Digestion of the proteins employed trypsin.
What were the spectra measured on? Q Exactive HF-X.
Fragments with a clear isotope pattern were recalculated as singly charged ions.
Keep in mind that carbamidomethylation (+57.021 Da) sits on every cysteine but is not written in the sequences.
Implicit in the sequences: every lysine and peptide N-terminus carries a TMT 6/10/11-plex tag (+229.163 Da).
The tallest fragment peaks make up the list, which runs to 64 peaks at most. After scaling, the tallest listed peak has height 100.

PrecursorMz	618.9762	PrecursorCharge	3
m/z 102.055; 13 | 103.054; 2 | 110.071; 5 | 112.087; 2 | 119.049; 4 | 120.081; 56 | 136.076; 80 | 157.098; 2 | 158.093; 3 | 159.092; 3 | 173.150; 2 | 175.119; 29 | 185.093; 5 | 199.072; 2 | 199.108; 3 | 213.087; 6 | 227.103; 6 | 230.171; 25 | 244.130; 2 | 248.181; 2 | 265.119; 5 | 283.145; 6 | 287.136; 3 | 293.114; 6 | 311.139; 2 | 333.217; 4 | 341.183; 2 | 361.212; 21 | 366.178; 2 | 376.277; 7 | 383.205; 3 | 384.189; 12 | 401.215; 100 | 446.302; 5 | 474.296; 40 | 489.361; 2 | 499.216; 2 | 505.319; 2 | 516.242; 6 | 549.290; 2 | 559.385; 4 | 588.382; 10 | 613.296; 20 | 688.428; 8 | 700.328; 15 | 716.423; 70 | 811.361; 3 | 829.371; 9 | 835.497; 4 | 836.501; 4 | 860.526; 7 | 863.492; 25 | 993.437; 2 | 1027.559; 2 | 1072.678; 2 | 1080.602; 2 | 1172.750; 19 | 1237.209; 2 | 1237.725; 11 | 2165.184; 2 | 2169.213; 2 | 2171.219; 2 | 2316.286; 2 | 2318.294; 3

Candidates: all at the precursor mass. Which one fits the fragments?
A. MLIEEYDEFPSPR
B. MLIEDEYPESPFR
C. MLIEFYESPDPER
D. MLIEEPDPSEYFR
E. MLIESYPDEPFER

Answer: C
Matched ions (b and y): 4 for A, 4 for B, 10 for C, 4 for D and 4 for E.

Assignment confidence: 99%
Annotation:
y(1)	175.119
y(3)	401.215
y(4)	516.242
y(5)	613.296
y(6)	700.328
y(7)	829.371
b(1)	361.212
b(2)	474.296
b(4)	716.423
b(5)	863.492
y(1)-17	158.093
y(2)-17	287.136
y(3)-18	383.205
y(3)-17	384.189
y(4)-17	499.216
y(7)-18	811.361
a(1)	333.217
a(2)	446.302
a(3)	559.385
a(4)	688.428
a(5)	835.497
int SP-28	157.098
int SP	185.093
int PE-28	199.108
int PD	213.087
int PE	227.103
int YE-28	265.119
int FY-28	283.145
int YE	293.114
int FY	311.139
imm(E)	102.055
imm(R-17)	112.087
imm(F)	120.081
imm(Y)	136.076
intact tag	230.171